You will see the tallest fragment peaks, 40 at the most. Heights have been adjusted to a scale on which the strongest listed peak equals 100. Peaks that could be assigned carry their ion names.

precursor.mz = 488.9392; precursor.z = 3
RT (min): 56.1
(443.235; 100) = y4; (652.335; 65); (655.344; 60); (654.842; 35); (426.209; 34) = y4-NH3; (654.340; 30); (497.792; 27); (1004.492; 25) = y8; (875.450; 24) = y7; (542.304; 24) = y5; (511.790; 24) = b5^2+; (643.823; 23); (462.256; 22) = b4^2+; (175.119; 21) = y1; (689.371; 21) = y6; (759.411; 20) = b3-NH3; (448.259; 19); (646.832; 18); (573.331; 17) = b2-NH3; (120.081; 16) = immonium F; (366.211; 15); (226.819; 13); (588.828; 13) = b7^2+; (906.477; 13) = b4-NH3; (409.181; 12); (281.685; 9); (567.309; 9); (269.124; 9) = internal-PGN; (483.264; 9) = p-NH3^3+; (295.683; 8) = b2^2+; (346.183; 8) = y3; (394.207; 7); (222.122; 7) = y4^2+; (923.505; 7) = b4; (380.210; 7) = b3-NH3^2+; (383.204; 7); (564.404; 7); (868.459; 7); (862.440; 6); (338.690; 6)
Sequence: [TMTpro]-REWFVPGNR
Confidence in the match: 0.99
Mass error: -0.0 ppm
Share of listed intensity explained: 53%
Bonds covered: 8 of 8
Order not shown by the fragments: none

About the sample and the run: Proteolysis was carried out with trypsin. Instrument: Orbitrap Fusion Lumos.